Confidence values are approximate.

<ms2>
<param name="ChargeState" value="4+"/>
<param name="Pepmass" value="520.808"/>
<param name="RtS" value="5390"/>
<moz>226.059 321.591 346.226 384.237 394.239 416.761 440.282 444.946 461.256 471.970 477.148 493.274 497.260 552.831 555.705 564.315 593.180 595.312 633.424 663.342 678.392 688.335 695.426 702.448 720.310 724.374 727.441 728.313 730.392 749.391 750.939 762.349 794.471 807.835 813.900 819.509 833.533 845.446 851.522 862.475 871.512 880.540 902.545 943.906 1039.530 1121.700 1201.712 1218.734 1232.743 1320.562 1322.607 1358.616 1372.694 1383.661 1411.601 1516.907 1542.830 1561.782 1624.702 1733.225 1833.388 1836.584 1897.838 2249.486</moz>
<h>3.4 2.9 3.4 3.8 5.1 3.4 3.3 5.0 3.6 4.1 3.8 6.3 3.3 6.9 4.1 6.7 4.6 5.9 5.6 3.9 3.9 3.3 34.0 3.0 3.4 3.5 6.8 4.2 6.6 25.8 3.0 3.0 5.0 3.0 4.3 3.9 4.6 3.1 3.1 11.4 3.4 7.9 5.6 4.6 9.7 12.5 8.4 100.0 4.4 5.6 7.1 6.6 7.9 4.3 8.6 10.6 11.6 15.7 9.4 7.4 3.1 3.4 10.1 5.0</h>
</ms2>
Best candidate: APGPGLAQGLPQLHSLVLRR 0.90
Formula: C93H158N30O24
Calculated mass: 2079.2065 Da
Share of listed intensity explained: 41%
Organism: Homo sapiens
Explained peaks: 1218.734 y10, 749.391 b9, 1121.700 y9, 862.475 b10, 1516.907 y13, 1201.712 y10-NH3, 880.540 y7, 552.831 y9-NH3^2, 564.315 b7, 493.274 b6, 794.471 y14^2, 845.446 b10-NH3

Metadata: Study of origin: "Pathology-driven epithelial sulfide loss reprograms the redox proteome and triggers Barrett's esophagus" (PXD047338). organism=Homo sapiens. The sample: material: esophageal biopsy. Enzyme used for proteolysis: trypsin. Recorded on timsTOF Pro 2.